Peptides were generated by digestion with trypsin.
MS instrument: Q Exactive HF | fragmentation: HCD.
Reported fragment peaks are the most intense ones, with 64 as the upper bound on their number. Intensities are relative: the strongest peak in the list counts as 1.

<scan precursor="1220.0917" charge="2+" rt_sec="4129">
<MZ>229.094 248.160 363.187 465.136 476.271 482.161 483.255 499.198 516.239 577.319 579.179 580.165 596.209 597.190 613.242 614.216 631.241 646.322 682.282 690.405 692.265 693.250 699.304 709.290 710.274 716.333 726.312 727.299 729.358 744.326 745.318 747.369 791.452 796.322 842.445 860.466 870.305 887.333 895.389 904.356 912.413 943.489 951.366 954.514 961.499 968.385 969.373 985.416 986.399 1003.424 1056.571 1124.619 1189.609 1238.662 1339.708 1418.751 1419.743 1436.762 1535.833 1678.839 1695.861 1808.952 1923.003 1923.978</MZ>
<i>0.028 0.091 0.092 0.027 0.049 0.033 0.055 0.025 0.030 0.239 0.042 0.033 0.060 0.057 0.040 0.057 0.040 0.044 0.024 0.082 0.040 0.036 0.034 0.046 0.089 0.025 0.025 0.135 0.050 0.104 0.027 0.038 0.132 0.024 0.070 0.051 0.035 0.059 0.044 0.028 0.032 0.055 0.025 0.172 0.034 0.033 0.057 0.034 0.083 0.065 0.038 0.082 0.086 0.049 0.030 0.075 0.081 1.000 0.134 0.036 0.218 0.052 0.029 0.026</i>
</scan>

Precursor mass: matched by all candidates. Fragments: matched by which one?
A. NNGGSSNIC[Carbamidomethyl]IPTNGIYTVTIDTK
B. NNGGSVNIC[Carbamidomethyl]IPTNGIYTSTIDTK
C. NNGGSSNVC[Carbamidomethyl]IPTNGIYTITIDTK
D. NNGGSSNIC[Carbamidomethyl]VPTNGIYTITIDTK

NNGGSSNIC[Carbamidomethyl]VPTNGIYTITIDTK, option D.

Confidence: 0.99
Annotated peaks: 229.094 = b2, 248.160 = y2, 363.187 = y3, 476.271 = y4, 483.255 = int PTNGI, 577.319 = y5, 614.216 = b7-NH3, 631.241 = b7, 646.322 = int PTNGIY, 690.405 = y6, 716.333 = a8, 726.312 = b8-H2O, 727.299 = b8-NH3, 744.326 = b8, 791.452 = y7, 887.333 = b9-NH3, 904.356 = b9, 954.514 = y8, 985.416 = b10-H2O, 986.399 = b10-NH3, 1003.424 = b10, 1124.619 = y10, 1238.662 = y11, 1339.708 = y12, 1418.751 = y13-H2O, 1419.743 = y13-NH3, 1436.762 = y13, 1535.833 = y14, 1678.839 = y15-NH3, 1695.861 = y15, 1808.952 = y16, 1923.003 = y17